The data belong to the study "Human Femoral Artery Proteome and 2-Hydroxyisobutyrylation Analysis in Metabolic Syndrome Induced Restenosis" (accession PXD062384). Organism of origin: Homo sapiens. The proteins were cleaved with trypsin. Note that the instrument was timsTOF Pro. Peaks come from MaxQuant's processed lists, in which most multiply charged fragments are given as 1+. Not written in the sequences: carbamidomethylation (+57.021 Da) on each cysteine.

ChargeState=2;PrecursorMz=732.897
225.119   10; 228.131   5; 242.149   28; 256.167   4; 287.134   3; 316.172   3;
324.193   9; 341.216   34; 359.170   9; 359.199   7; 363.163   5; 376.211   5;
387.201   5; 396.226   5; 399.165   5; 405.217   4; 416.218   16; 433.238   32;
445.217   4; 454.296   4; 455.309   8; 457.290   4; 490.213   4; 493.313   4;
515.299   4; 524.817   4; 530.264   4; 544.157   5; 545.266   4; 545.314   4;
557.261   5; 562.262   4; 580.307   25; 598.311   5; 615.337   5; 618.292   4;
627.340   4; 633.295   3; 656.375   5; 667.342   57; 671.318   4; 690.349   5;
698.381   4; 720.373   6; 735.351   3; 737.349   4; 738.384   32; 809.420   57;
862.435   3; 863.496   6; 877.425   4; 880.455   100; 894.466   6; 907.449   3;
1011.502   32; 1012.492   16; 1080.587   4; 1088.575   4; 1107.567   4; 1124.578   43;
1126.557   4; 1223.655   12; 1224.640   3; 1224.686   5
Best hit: IQVLMAAASFGQTK
Posterior probability: 0.99
Alternative assignments: -
Explained intensity: 73%
Backbone bonds with an ion: 9 of 13
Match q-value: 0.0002
Protein match: Platelet-activating factor acetylhydrolase (PLA2G7, Q13093)
Residues: 42-55
Protein's organism: Homo sapiens
Precursor neutral mass: 1463.779 Da
Interpreted peaks: 225.119: b2-NH3; 242.149: b2; 287.134: internal-GQT; 324.193: b3-NH3; 341.216: b3; 359.199: y3-NH3; 405.217: y8^2; 416.218: y4-NH3; 433.238: y4; 454.296: b4; 580.307: y5; 656.375: b6; 667.342: y6; 720.373: y7-H2O; 738.384: y7; 809.420: y8; 862.435: y9-H2O; 880.455: y9; 1011.502: y10; 1107.567: y11-NH3; 1124.578: y11; 1223.655: y12